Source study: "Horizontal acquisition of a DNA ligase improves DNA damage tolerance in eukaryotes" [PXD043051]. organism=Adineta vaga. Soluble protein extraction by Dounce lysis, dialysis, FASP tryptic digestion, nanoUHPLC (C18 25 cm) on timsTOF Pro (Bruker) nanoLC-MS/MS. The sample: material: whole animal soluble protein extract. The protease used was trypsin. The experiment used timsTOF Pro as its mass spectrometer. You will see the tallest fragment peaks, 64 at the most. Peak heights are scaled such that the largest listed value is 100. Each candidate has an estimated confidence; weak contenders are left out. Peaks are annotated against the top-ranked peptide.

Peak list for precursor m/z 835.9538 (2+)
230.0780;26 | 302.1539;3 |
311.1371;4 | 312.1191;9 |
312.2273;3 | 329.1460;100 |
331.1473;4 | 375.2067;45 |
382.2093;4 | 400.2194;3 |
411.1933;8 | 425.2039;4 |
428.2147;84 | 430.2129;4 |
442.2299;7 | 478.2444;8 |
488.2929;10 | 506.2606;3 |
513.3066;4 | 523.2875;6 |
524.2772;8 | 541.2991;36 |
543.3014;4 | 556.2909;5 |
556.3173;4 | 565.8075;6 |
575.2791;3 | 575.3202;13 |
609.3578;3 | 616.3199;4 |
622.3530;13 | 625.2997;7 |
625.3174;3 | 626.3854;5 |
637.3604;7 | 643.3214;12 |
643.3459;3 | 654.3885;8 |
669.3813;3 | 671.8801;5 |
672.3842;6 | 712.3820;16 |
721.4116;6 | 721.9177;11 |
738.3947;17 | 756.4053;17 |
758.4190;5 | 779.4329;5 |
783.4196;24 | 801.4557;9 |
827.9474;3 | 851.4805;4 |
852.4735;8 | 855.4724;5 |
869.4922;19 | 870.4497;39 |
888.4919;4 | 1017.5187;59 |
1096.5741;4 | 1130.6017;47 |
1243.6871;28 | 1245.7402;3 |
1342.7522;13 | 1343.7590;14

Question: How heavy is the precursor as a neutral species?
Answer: 1669.893 Da, calculated as (m/z − 1.00728) × 2.

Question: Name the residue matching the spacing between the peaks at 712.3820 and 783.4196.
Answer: The gap comes to 71.0376. The residue that fits is alanine (A), residue mass 71.0371.

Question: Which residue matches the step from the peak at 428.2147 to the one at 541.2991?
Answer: Gap 113.0844: leucine or isoleucine (L/I), residue mass 113.0841.

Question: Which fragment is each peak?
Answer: b3 = 329.15; b4 = 428.21; y9 = 1017.52; y10 = 1130.60; y3 = 375.21; y8 = 870.45; b5 = 541.30; y11 = 1243.69; b2 = 230.08; y7 = 783.42; y6 = 712.38; y12 isotope = 1343.76; y12 = 1342.75; y5 = 575.32; y11 2+ = 622.35; y13 2+ isotope = 721.92; y4 = 488.29; b7 = 801.46; b3-NH3 = 312.12; b4-NH3 = 411.19; b5-NH3 = 524.28; b6 = 654.39; b6-NH3 = 637.36; y13 2+ = 721.41; b5-H2O = 523.29; y10 2+ = 565.81; y12 2+ isotope = 672.38; y12 2+ = 671.88; a6 = 626.39; a5 = 513.31; b3-H2O = 311.14; b10 = 1096.57; b8 = 888.49; internal VVI = 312.23; a4 = 400.22

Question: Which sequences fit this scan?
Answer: NDVVILFSAHSLPMK (confidence 99%)